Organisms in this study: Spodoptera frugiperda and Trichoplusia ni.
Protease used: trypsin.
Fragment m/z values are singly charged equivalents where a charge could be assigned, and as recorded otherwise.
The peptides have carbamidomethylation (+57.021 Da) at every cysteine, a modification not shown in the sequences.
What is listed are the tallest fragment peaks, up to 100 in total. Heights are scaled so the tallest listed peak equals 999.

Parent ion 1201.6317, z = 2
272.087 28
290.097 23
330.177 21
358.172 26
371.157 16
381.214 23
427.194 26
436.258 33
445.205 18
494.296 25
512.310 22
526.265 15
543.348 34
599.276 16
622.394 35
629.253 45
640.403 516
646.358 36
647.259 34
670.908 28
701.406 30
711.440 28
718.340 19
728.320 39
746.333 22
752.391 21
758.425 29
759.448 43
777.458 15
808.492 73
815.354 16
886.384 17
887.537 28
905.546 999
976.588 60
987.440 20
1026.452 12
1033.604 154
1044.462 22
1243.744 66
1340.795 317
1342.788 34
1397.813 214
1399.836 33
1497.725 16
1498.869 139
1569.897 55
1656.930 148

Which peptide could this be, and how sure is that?
SDSVSGGGVSATGPPIGAPPAPPSVLK
Probability correct: 99%

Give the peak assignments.
  905.546 y9
  640.403 y6
  1340.795 y14
  1397.813 y15
  1033.604 y11
  1656.930 y18
  1498.869 y16
  808.492 y8
  1243.744 y13
  976.588 y10
  1569.897 y17
  629.253 b8-H2O
  728.320 b9-H2O
  622.394 y6-H2O
  647.259 b8
  543.348 y5
  436.258 int(PPIGA)
  272.087 b3-H2O
  670.908 y14^2+
  887.537 y9-H2O
  711.440 y7
  494.296 int(PPSVL)
  381.214 int(PPSV)
  290.097 b3
  746.333 b9
  1044.462 b13-H2O
  987.440 b12-H2O
  718.340 a9
  886.384 b11-H2O
  815.354 b10-H2O
  1497.725 b18
  371.157 b4-H2O

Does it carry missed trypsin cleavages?
Count: 0.

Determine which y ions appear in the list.
y5, y6, y7, y8, y9, y10, y11, y13, y14, y15, y16, y17 and y18.

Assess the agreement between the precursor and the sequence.
By calculation the m/z is 1201.6317, which means an error of 0.0 ppm.